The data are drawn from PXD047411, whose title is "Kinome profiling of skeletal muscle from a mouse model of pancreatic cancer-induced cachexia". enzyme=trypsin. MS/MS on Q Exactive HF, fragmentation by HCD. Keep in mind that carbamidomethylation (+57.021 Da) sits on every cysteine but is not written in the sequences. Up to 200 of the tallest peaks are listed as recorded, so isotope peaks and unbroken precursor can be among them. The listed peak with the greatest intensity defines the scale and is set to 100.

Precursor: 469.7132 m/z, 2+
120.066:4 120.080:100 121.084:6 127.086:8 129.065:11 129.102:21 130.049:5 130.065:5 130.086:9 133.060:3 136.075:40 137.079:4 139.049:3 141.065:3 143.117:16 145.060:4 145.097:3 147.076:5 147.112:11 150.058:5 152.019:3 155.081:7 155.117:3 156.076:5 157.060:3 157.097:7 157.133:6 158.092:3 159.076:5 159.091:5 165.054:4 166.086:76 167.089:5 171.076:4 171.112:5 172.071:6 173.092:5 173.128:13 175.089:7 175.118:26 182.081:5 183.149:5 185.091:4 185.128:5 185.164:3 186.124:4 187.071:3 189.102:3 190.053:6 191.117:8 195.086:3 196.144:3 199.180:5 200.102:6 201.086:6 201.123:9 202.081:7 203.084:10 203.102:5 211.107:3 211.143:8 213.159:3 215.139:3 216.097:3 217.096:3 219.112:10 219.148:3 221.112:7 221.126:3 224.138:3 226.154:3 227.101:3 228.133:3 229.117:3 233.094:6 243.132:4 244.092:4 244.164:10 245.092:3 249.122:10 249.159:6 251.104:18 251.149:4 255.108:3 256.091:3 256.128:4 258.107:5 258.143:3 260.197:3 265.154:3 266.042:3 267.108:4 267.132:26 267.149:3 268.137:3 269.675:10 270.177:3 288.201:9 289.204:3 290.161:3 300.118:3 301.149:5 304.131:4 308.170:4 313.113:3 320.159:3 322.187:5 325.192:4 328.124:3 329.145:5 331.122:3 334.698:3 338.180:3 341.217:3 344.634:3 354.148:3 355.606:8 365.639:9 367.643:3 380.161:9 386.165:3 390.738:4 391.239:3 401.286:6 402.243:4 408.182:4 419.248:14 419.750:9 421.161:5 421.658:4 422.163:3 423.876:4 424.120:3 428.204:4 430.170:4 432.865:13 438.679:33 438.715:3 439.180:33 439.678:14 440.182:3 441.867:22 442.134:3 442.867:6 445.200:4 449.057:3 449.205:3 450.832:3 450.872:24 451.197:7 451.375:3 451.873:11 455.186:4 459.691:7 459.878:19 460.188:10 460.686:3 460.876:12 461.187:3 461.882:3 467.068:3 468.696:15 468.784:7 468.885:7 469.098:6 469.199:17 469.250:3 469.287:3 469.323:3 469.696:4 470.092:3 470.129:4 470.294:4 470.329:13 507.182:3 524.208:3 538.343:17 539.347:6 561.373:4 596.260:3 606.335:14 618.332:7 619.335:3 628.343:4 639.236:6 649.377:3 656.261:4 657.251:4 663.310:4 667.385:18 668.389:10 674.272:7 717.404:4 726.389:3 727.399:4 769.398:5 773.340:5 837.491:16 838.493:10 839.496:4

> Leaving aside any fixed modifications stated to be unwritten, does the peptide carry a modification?
No modification to report.

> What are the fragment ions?
120.080	imm(F)
121.084	imm(F) iso1
129.065	b2
166.086	y1
167.089	y1 iso1
200.102	b3
258.107	internal-GAE
265.154	y2
301.149	a4
329.145	b4
386.165	b5
449.205	y4-NH3
455.186	b6-H2O
656.261	b8-H2O
657.251	b8-NH3
674.272	b8
773.340	b9

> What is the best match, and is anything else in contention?
AGAEGSSNVF, secure

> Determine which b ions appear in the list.
b2, b3, b4, b5, b8 and b9.

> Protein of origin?
Myosin regulatory light chain 11 (Myl11, P97457), residues 10 to 19.

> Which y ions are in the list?
y1 and y2.

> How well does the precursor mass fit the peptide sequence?
Expected m/z 469.7143; deviation -2.4 ppm.